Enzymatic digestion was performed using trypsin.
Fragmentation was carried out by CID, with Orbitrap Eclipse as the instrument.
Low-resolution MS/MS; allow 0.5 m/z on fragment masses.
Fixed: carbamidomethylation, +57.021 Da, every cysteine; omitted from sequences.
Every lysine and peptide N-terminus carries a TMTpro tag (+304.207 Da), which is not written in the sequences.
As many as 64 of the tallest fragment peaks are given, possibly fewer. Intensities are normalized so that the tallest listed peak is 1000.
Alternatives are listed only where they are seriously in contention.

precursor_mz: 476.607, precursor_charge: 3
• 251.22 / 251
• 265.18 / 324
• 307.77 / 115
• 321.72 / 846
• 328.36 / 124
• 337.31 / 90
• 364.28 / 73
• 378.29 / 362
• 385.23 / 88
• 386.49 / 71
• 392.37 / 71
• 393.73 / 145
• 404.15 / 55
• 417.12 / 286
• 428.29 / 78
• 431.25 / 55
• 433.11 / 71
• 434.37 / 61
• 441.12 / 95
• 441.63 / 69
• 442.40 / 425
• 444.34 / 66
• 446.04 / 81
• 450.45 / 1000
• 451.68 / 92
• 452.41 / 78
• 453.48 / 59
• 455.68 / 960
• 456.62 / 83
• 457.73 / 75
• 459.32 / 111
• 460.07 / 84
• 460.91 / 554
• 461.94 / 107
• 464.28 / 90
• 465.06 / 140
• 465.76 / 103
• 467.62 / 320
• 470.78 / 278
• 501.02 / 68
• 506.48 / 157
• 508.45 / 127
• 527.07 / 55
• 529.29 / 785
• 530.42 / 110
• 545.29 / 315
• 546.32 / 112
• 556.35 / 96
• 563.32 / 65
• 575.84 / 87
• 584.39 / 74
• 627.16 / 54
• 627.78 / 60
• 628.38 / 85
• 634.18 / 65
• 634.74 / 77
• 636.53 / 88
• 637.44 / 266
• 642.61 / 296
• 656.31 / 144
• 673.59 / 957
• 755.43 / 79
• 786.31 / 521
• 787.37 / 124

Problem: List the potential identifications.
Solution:
  SHLLQQNQR (0.99)

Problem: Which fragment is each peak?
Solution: {"y3": 417.12, "y4": 545.29, "y5++": 337.31, "y6": 786.31, "y6++": 393.73, "y7++": 450.45, "b1": 392.37, "b2": 529.29, "b2++": 265.18, "b3++": 321.72, "b4": 755.43, "b4++": 378.29, "b5++": 442.40, "b6++": 506.48, "b7++": 563.32, "a1": 364.28, "prec-H2O+++": 470.78, "b2 iso1": 530.42, "y4 iso1": 546.32, "y6 iso1": 787.37}

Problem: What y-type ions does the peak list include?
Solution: y3, y4, y5, y6 and y7.